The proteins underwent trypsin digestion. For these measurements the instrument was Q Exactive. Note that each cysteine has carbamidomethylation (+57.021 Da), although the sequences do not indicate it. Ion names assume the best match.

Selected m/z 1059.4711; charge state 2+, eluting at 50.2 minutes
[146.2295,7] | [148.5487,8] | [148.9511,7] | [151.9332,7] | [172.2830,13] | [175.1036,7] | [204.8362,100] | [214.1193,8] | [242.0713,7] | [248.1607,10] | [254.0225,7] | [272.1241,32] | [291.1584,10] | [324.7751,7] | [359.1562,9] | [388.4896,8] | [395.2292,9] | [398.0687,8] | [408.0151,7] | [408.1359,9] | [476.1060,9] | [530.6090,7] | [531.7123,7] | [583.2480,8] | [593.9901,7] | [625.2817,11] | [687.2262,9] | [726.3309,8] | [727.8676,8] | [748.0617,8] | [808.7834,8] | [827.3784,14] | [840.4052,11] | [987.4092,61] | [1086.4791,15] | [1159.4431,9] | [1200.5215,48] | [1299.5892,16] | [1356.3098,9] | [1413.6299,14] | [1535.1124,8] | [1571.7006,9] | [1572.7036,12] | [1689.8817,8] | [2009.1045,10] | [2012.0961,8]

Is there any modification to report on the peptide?
Negative.

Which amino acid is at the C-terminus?
Lysine, written K.

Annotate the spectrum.
248.1607 y(2), 395.2292 y(3), 625.2817 y(5), 726.3309 y(6), 827.3784 y(7), 987.4092 y(8), 1086.4791 y(9), 1200.5215 y(10), 1299.5892 y(11), 1413.6299 y(12), 1571.7006 y(14), 272.1241 b(3), 359.1562 b(4), 214.1193 int NV, 1572.7036 y(14) iso1

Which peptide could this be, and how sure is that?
{"AAESSTGTNVNVCTTDDFTK": 0.99}